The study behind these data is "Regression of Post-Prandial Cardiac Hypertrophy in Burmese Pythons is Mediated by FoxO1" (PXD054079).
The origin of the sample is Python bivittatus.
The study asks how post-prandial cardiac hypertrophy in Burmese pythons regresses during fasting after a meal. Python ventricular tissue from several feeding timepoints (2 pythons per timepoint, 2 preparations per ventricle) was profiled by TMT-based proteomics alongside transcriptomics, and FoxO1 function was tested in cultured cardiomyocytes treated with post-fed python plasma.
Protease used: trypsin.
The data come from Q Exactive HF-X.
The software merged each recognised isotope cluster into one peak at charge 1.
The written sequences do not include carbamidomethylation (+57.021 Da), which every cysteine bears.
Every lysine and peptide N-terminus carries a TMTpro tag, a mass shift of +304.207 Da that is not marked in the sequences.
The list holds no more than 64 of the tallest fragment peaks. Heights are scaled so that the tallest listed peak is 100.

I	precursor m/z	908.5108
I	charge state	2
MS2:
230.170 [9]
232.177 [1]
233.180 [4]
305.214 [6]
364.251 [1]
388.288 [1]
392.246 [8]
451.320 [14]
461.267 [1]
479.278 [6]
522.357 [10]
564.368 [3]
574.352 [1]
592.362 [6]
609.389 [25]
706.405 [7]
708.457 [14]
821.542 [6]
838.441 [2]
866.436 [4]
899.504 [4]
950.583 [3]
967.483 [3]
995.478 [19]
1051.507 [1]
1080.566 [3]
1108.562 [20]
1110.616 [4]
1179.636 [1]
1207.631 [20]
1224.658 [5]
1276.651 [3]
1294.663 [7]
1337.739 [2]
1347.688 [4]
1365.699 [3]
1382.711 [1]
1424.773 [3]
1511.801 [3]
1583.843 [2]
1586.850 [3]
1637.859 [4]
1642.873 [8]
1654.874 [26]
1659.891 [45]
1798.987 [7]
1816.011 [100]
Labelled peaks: 305.214 tag ion, 364.251 a1, 392.246 b1, 451.320 y1, 461.267 b2-18, 479.278 b2, 522.357 y2, 564.368 a3, 574.352 b3-18, 592.362 b3, 609.389 y3, 706.405 b4, 708.457 y4, 821.542 y5, 838.441 a5, 866.436 b5, 899.504 p-18^2, 950.583 y6, 967.483 a6, 995.478 b6, 1080.566 a7, 1108.562 b7, 1110.616 y7, 1179.636 a8, 1207.631 b8, 1224.658 y8, 1276.651 b9-18, 1294.663 b9, 1337.739 y9, 1347.688 b10-18, 1365.699 b10, 1424.773 y10, 1816.011 p
Call: SSLNCEIVSAK
How sure: 99%
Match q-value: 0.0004 | Measured neutral mass: 1815.007 Da